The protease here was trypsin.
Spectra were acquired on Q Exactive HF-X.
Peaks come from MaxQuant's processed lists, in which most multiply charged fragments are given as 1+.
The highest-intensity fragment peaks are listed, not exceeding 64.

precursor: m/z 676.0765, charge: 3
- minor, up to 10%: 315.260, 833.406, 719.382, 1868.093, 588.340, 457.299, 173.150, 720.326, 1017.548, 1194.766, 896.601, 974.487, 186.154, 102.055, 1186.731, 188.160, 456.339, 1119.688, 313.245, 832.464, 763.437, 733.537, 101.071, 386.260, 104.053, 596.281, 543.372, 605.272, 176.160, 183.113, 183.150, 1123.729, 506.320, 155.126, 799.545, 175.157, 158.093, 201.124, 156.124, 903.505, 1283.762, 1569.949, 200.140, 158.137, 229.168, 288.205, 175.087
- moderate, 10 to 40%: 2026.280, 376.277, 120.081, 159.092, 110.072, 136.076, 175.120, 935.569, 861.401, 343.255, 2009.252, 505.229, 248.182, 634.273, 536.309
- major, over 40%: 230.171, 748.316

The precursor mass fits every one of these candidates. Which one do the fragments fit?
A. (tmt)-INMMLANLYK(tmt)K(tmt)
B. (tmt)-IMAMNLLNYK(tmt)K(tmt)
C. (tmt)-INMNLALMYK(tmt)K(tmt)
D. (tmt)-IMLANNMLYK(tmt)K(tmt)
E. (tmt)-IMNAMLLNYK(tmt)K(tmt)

Final answer: A, (tmt)-INMMLANLYK(tmt)K(tmt). Looking at matched b and y ions, we get 12 for A, 6 for B, 7 for C, 5 for D and 7 for E.

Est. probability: 99%
Peaks accounted for: 230.171 -> whole tag, 376.277 -> y1, 136.076 -> Y immonium, 343.255 -> b1, 315.260 -> a1, 719.382 -> b4, 588.340 -> b3, 457.299 -> b2, 1017.548 -> b7, 1194.766 -> y6, 896.601 -> y3, 832.464 -> b5, 733.537 -> y2, 104.053 -> M immonium, 1123.729 -> y5, 903.505 -> b6